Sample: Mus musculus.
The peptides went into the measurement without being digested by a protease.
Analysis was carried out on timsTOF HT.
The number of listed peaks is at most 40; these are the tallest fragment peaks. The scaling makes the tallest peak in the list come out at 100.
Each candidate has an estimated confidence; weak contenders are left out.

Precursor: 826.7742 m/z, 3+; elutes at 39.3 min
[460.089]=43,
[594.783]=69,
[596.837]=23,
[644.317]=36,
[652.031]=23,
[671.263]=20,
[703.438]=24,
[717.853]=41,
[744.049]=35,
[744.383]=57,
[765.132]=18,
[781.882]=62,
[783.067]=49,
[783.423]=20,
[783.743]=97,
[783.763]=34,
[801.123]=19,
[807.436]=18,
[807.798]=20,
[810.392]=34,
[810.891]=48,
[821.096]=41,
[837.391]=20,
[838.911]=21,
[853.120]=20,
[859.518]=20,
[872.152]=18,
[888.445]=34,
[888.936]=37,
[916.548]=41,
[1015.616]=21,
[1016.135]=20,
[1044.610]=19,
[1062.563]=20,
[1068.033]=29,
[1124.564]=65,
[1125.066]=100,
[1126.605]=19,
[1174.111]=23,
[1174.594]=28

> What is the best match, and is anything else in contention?
PEQSNDYRVVVFGAGGVGKSSLVL (99%)

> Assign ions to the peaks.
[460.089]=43 ?,
[594.783]=69 b10++,
[596.837]=23 ?,
[644.317]=36 b11++,
[652.031]=23 ?,
[671.263]=20 b6,
[703.438]=24 y7,
[717.853]=41 b12++,
[744.049]=35 ?,
[744.383]=57 ?,
[765.132]=18 ?,
[781.882]=62 b14++,
[783.067]=49 ?,
[783.423]=20 ?,
[783.743]=97 ?,
[783.763]=34 ?,
[801.123]=19 ?,
[807.436]=18 ?,
[807.798]=20 ?,
[810.392]=34 b15++,
[810.891]=48 b15++ isotope,
[821.096]=41 precursor-NH3+++,
[837.391]=20 ?,
[838.911]=21 b16++,
[853.120]=20 ?,
[859.518]=20 y9,
[872.152]=18 ?,
[888.445]=34 b17++,
[888.936]=37 ?,
[916.548]=41 y10,
[1015.616]=21 ?,
[1016.135]=20 ?,
[1044.610]=19 y12,
[1062.563]=20 y21++,
[1068.033]=29 b21++,
[1124.564]=65 b22++,
[1125.066]=100 b22++ isotope,
[1126.605]=19 y22++,
[1174.111]=23 b23++,
[1174.594]=28 ?

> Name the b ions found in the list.
b6, b10, b11, b12, b14, b15, b16, b17, b21, b22 and b23.

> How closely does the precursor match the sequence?
From the calculated m/z, 826.7711, an error of +3.8 ppm follows.

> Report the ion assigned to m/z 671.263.
mz=671.263; ion=b6; description=the first 6 residues (PEQSND), charge 1+